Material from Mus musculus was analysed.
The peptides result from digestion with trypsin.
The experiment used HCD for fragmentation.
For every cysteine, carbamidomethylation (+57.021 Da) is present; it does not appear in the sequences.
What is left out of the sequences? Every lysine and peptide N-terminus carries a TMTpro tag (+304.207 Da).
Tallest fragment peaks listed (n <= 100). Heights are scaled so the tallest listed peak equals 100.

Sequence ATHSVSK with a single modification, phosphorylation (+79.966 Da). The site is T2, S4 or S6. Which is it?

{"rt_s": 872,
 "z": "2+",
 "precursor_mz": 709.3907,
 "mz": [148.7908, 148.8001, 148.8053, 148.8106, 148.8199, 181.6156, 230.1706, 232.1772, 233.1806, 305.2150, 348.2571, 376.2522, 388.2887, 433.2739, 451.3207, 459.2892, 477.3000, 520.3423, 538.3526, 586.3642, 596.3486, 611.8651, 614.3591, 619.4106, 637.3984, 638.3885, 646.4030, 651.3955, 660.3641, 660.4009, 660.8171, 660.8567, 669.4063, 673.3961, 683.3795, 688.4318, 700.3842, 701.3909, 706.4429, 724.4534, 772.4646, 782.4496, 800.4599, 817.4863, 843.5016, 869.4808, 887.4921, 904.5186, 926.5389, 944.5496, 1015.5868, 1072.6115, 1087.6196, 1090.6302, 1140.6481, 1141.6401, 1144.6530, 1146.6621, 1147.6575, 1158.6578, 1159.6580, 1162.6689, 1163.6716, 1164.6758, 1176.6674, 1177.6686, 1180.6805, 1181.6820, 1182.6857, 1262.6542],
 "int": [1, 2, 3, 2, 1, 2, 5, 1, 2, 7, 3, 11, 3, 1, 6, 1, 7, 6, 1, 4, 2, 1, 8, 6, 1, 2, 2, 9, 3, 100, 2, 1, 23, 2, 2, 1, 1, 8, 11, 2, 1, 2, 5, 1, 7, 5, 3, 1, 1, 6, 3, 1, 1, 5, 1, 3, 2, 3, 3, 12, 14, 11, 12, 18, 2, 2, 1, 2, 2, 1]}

Localization to S6 is in line with b4+ at 701.3909 and b5+ at 800.4599; localization to S4 is not. With the modification on S6 there is a fit to b2+ at 477.3000, b3+ at 614.3591 and b4+ at 701.3909; with it on T2 there is not. Assigned site S6: ATHSVS[Phospho]K.

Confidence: 99%
Marked peaks: 660.4009: p-H3PO4++ | 706.4429: y4-H3PO4+ | 376.2522: b1+ | 614.3591: b3+ | 701.3909: b4+ | 477.3000: b2+ | 843.5016: y5-H3PO4+ | 305.2150: cleaved tag | 944.5496: y6-H3PO4+ | 520.3423: y2-H3PO4+ | 619.4106: y3-H3PO4+ | 451.3207: y1+ | 800.4599: b5+ | 869.4808: b6-H3PO4+ | 586.3642: a3+ | 348.2571: a1+ | 782.4496: b5-H2O+ | 683.3795: b4-H2O+ | 673.3961: a4+ | 596.3486: b3-H2O+ | 772.4646: a5+ | 700.3842: p-H2O++ | 459.2892: b2-H2O+